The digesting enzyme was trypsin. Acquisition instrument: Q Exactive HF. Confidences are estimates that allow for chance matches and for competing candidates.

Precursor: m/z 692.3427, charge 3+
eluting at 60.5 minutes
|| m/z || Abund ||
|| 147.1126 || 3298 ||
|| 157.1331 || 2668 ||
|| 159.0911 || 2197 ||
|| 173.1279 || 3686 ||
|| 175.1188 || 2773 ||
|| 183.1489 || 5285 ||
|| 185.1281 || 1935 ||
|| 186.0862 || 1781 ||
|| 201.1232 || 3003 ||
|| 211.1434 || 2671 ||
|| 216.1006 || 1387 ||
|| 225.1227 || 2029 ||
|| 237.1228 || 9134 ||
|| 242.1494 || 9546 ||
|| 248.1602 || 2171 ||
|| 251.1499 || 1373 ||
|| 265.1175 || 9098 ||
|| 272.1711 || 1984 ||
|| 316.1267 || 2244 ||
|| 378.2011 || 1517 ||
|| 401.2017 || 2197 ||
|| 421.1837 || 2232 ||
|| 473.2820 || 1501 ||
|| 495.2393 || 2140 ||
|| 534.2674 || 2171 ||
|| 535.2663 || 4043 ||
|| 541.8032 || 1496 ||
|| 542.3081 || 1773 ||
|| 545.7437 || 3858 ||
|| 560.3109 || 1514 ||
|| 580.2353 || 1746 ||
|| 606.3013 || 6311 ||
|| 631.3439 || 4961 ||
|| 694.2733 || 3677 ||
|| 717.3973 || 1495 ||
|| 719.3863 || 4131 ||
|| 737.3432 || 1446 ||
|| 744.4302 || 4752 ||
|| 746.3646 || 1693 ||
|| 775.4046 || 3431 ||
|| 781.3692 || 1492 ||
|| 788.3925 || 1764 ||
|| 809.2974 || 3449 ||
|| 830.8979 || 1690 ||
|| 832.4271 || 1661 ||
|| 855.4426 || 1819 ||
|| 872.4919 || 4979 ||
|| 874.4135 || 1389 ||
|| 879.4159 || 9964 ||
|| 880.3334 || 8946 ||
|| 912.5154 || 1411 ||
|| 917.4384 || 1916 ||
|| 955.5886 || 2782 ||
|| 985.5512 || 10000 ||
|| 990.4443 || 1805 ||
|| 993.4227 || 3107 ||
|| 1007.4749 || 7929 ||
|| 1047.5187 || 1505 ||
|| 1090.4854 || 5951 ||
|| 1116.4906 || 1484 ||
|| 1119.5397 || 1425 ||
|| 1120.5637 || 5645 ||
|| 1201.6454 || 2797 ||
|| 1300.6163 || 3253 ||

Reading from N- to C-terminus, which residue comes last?
K, that is, lysine.

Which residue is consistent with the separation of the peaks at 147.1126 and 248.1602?
The interval measures 101.0476 and matches threonine (T), residue mass 101.0477.

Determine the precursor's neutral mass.
2074.006 Da, obtained as 3 × (m/z − 1.00728).

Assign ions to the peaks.
147.1126 -> y1, 248.1602 -> y2, 580.2353 -> y5, 694.2733 -> y6, 809.2974 -> y7, 880.3334 -> y8, 993.4227 -> y9, 1090.4854 -> y10, 545.7437 -> y10^2, 1300.6163 -> y12, 917.4384 -> y17^2, 242.1494 -> b2, 775.4046 -> b7, 985.5512 -> b9, 541.8032 -> b10^2, 225.1227 -> b2-NH3, 855.4426 -> b8-NH3, 421.1837 -> PDHA internal, 542.3081 -> b10^2 13C

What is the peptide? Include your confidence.
#1 IQLPDHAPLPIADNGC(cam)DTK (0.99)
Likely also present: TYIQC(cam)IASIC(cam)R, 2+, precursor 692.84. Ions: 175.1188 -> y1, 265.1175 -> b2, 378.2011 -> b3, 535.2663 -> y4, 606.3013 -> y5, 719.3863 -> y6, 879.4159 -> y7, 1007.4749 -> y8, 1120.5637 -> y9